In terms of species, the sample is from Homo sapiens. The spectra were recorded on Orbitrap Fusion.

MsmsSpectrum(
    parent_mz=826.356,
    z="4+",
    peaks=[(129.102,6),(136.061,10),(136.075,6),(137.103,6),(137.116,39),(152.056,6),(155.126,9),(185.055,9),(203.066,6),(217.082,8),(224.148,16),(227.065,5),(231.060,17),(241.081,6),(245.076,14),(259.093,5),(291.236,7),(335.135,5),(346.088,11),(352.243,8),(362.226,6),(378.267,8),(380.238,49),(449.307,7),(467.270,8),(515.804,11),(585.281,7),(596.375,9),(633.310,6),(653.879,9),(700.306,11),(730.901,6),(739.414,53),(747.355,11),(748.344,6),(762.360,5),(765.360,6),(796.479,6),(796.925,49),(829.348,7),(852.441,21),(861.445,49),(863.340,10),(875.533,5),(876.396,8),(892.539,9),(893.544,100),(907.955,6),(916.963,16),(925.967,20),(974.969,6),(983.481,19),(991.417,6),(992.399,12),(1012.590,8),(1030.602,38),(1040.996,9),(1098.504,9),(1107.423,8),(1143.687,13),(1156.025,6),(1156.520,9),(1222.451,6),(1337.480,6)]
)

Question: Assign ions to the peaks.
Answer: {"155.126": "y1", "291.236": "y2", "378.267": "y3", "449.307": "y4", "596.375": "y5", "893.544": "y8", "1030.602": "y9", "515.804": "y9(2+)", "1143.687": "y10", "653.879": "y11(2+)", "739.414": "y13(2+)", "796.925": "y14(2+)", "861.445": "y15(2+)", "925.967": "y16(2+)", "983.481": "y17(2+)", "1040.996": "y18(2+)", "1098.504": "y19(2+)", "1156.025": "y20(2+)", "224.148": "b2", "380.238": "b4", "467.270": "b5", "863.340": "b8", "1107.423": "b10", "1222.451": "b11", "137.116": "y1-H2O", "875.533": "y8-H2O", "1012.590": "y9-H2O", "730.901": "y13-NH3(2+)", "852.441": "y15-H2O(2+)", "916.963": "y16-H2O(2+)", "974.969": "y17-NH3(2+)", "362.226": "b4-H2O", "765.360": "b8-H3PO4", "352.243": "a4", "203.066": "internal-DD-CO", "217.082": "internal-ED-CO", "227.065": "internal-ED-H2O", "231.060": "internal-DD", "241.081": "internal-EE-H2O", "245.076": "internal-ED", "259.093": "internal-EE", "335.135": "internal-GNY", "346.088": "internal-DDD", "136.075": "immonium Y", "1156.520": "y20(2+) isotope"}

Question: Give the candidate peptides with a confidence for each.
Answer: K[Label:13C(6)15N(2)]SGVSS[Phospho]DNEDDDDEEDGNYLHPSLFASK[Label:13C(6)15N(2)]K[Label:13C(6)15N(2)], probability 85%; or K[Label:13C(6)15N(2)]SGVS[Phospho]SDNEDDDDEEDGNYLHPSLFASK[Label:13C(6)15N(2)]K[Label:13C(6)15N(2)], probability 10%
The doubt is over which residue is modified.

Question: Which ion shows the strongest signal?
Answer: m/z 893.544 represents y8, namely the last 8 residues (PSLFASKK), charge 1+.

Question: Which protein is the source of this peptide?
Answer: Splicing factor, suppressor of white-apricot homolog (SFSWAP, Q12872), residues 278 to 306.

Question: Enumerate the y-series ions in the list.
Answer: y1, y2, y3, y4, y5, y8, y9, y10, y11, y13, y14, y15, y16, y17, y18, y19 and y20.